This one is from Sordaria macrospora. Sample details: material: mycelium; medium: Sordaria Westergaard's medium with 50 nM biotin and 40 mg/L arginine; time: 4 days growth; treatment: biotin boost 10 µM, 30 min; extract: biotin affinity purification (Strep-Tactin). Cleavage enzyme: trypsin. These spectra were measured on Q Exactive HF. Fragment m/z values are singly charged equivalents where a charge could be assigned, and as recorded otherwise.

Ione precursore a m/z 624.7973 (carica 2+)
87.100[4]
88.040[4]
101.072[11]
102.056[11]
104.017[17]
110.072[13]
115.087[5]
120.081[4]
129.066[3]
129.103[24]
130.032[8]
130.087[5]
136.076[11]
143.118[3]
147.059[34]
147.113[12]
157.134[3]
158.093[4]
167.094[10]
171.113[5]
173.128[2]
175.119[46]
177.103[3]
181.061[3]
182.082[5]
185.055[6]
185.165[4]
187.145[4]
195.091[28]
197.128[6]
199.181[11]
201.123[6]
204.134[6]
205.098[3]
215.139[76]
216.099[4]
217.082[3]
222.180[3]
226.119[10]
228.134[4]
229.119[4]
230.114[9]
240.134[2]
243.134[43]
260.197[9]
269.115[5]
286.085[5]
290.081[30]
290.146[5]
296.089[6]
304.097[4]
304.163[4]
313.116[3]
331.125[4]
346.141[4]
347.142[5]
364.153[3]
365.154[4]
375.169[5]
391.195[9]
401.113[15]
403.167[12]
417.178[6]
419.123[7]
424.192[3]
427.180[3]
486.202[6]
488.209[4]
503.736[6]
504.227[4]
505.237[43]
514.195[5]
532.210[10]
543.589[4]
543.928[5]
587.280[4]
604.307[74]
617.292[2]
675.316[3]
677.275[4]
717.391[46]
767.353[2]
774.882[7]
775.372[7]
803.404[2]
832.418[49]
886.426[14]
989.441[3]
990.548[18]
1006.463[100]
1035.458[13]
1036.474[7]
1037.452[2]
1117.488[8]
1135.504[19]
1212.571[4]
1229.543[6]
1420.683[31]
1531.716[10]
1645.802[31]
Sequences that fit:
* IEC[+71.0371]DIVNTDR	very likely
PTMs: propionamide on C3; Molecular formula: C50H85N15O20S; Calculated mass: 1247.5816 Da; Error: -1.2 ppm; Measured neutral mass: 1247.580 Da
Ions assigned:
- D immonium, 88.040
- E immonium, 102.056
- y1-NH3, 158.093
- y1, 175.119
- internal DI-CO, 201.123
- a2, 215.139
- internal NT, 216.099
- internal TD, 217.082
- internal DI, 229.119
- b2, 243.134
- internal EC[+71.0371]-H2O, 286.085
- internal C[+71.0371]D, 290.081
- y2, 290.146
- internal EC[+71.0371], 304.097
- internal NTD-H2O, 313.116
- internal NTD, 331.125
- y3, 391.195
- internal EC[+71.0371]D-H2O, 401.113
- internal C[+71.0371]DI, 403.167
- b3, 417.178
- internal EC[+71.0371]D, 419.123
- y4-NH3, 488.209
- y8^2, 503.736
- y4, 505.237
- b4-H2O, 514.195
- b4, 532.210
- y5-NH3, 587.280
- y5, 604.307
- y6, 717.391
- y7, 832.418
- y8-NH3, 989.441
- y8, 1006.463
- y9-H2O, 1117.488
- y9, 1135.504